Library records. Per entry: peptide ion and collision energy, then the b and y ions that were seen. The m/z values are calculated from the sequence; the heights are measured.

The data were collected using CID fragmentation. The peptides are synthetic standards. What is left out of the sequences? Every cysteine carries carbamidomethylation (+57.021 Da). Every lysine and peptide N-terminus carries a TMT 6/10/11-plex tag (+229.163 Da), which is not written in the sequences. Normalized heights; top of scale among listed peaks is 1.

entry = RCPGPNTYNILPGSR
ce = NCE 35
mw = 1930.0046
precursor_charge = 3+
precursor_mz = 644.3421
mass/charge,int,annotation
1515.794,0.03,b11
1402.710,0.01,b10
1385.717,0.10,y13
1289.626,0.02,b9
1288.664,0.01,y12
1231.643,0.04,y11
1175.583,0.02,b8
1134.590,0.03,y10
1020.547,0.10,y9
1012.520,0.03,b7
919.500,0.24,y8
911.472,0.04,b6
878.954,0.30,b14^2
835.438,0.07,b13^2
806.927,0.10,b12^2
797.429,0.03,b5
773.378,0.03,y14^2
758.401,1.00,b11^2
756.436,0.49,y7
701.859,0.82,b10^2
700.376,0.09,b4
693.362,0.15,y13^2
616.325,0.08,y11^2
588.295,0.41,b8^2
567.799,0.04,y10^2
546.302,0.05,b2
529.309,0.59,y5
506.763,0.32,b7^2
460.253,0.02,y8^2
456.240,0.26,b6^2
416.225,0.79,y4
399.218,0.40,b5^2
386.271,0.06,b1
350.692,0.06,b4^2
322.181,0.01,b3^2
319.172,0.03,y3
273.655,0.10,b2^2
265.158,0.01,y5^2
262.151,0.01,y2
208.616,0.02,y4^2
193.639,0.02,b1^2
$$$$

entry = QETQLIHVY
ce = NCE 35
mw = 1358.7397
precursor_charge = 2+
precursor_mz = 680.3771
mass/charge,int,annotation
1079.605,0.02,b7
942.546,0.53,b6
873.483,0.01,y7
829.462,0.14,b5
716.378,0.06,b4
644.377,0.01,y5
589.840,1.00,b8^2
540.306,0.90,b7^2
531.293,0.04,y4
487.271,0.02,b2
418.208,0.13,y3
358.229,0.01,b1
281.150,0.01,y2
$$$$

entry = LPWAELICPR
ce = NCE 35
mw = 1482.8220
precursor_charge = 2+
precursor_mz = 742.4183
mass/charge,int,annotation
1309.718,0.01,b9
1212.665,0.04,b8
1141.582,1.00,y9
1052.634,0.05,b7
1044.530,0.04,y8
939.550,0.07,b6
858.450,0.08,y7
826.466,0.15,b5
787.413,0.06,y6
697.423,0.14,b4
658.370,0.19,y5
626.386,0.04,b3
571.295,0.06,y9^2
545.286,0.05,y4
440.307,0.02,b2
432.202,0.04,y3
429.729,0.01,y7^2
343.254,0.45,b1
329.689,0.02,y5^2
272.172,0.02,y2
$$$$